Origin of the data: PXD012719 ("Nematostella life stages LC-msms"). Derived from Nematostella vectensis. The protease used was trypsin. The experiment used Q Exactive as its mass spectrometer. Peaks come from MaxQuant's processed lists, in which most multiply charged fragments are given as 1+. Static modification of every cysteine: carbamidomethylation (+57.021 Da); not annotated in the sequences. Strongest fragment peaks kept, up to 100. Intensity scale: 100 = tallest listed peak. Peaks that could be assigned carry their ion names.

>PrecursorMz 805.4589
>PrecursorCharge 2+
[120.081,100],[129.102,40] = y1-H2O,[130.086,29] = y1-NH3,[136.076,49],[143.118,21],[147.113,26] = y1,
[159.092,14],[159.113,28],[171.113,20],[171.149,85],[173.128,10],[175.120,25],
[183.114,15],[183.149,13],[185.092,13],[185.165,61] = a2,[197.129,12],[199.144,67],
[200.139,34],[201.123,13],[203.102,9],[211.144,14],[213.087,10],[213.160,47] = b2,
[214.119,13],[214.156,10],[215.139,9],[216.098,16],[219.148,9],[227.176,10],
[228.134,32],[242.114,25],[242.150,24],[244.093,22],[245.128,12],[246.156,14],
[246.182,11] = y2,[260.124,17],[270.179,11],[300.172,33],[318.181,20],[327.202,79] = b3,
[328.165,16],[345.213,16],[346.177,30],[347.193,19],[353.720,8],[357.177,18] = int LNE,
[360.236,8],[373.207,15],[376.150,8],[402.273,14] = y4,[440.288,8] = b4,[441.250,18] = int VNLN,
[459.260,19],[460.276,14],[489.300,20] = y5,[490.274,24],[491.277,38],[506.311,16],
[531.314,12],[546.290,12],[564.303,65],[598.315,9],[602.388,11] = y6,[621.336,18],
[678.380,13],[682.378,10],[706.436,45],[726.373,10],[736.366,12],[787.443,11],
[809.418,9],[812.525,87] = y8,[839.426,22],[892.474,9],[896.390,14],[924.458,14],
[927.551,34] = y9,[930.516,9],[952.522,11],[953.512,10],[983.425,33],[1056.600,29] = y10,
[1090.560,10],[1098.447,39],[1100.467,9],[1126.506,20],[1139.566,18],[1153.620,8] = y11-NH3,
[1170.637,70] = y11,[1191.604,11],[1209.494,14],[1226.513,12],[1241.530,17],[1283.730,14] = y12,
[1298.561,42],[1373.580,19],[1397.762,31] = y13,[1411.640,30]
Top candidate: IVNLNEDPLLSGVVK
Reliability: 0.99
Chemical formula: C72H124N18O23; Calculated mass: 1608.9087 Da; Error: -3.4 ppm; Share of listed intensity explained: 28%; Cleavages seen: 11 of 14; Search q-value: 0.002; Protein's organism: Nematostella vectensis; Measured neutral mass: 1608.903 Da; Termini: one end was not made by the enzyme; Order not fixed by the main ion series: I1-V2, P8-L9, G12-V13